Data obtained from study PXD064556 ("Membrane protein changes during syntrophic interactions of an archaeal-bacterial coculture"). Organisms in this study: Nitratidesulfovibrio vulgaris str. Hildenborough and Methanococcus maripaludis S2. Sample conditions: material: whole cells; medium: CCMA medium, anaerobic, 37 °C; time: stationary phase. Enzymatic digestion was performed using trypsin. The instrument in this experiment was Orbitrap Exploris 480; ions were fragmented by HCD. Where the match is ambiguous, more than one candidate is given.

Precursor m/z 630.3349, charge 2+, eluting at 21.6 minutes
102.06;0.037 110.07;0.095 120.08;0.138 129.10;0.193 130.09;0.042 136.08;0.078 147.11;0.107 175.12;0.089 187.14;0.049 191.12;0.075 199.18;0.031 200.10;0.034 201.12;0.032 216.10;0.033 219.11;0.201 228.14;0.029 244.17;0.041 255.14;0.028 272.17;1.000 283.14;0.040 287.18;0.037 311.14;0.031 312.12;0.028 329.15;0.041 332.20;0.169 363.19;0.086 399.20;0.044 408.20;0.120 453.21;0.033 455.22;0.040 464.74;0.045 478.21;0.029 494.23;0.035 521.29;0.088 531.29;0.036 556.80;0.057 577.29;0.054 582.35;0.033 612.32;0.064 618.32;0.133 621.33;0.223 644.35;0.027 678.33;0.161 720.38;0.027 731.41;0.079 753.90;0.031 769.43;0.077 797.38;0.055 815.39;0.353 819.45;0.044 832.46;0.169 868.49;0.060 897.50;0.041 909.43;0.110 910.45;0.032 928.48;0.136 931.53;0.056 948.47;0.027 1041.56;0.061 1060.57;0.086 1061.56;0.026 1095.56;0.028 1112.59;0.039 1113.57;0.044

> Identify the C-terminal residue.
Lysine [K].

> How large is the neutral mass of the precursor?
1258.655 Da. Working: subtract the proton mass 1.00728 from the m/z, then multiply by 2.

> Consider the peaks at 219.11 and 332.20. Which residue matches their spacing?
Subtraction gives 113.09, which matches the residue mass of leucine or isoleucine (L/I) (113.08).

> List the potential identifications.
#1 FALIHTVDSEK, 90%

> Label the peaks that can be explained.
  815.39 y7
  621.33 precursor-H2O 2+
  219.11 b2
  129.10 y1-H2O
  332.20 b3
  678.33 y6
  120.08 immonium F
  928.48 y8
  408.20 y7 2+
  147.11 y1
  110.07 immonium H
  521.29 y9 2+
  363.19 y3
  191.12 a2
  1041.56 y9
  556.80 y10 2+
  797.38 y7-H2O
  577.29 y5
  464.74 y8 2+
  399.20 y7-H2O 2+
  1113.57 b10
  130.09 y1-NH3
  102.06 immonium E
  582.35 b5
  453.21 internal-HTVD
  201.12 internal-TV
  478.21 y4
  1095.56 b10-H2O

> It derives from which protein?
Pyridoxal phosphate homeostasis protein (DVU_0051, Q72G12, Nitratidesulfovibrio vulgaris), residues 95 to 105.

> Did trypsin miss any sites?
None.